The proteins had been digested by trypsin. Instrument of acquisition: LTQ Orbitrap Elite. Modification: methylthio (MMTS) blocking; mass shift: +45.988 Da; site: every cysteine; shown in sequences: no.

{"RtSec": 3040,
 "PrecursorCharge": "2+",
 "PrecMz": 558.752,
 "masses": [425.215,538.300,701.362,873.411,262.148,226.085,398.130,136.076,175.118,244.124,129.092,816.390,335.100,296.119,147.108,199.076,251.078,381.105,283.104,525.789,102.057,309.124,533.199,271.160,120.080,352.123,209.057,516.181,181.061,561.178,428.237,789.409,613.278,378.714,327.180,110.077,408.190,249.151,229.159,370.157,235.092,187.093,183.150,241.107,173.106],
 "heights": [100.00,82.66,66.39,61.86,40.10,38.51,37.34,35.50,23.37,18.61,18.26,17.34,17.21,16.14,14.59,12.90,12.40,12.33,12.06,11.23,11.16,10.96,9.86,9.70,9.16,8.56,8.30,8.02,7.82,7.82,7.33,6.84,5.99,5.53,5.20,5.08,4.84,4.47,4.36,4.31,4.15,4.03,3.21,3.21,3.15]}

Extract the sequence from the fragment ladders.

Precursor m/z 558.752, charge 2+, neutral mass 1115.489 Da.

y ladder from the C-terminus, baseline water + proton = 19.018:
y1 175.118: +156.100 = R
y2 262.148: +87.030 = S
y3 425.215: +163.067 = Y
y4 538.300: +113.085 = L/I
y5 701.362: +163.062 = Y
y6 816.390: +115.028 = D
y7 873.411: +57.021 = G
Gap from the last y ion to MH+: 243.09 = maybe D + Q, or E + N, or G + W; order not shown

So far the sequence reads <gap 243.09>GDYLYSR, with masses in place of the unread parts. L is written for L/I.

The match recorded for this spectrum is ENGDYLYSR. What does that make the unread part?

243.09: EN, 243.086 by calculation
Whole peptide: calculated 1115.488 Da, measured 1115.489.

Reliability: 0.99
Ion assignments:
immonium Y: 136.076
y1: 175.118
b2-H2O: 226.085
y2: 262.148
b3-H2O: 283.104
b4-H2O: 398.130
y3-NH3: 408.190
y3: 425.215
y4: 538.300
y5: 701.362
y6: 816.390
y7: 873.411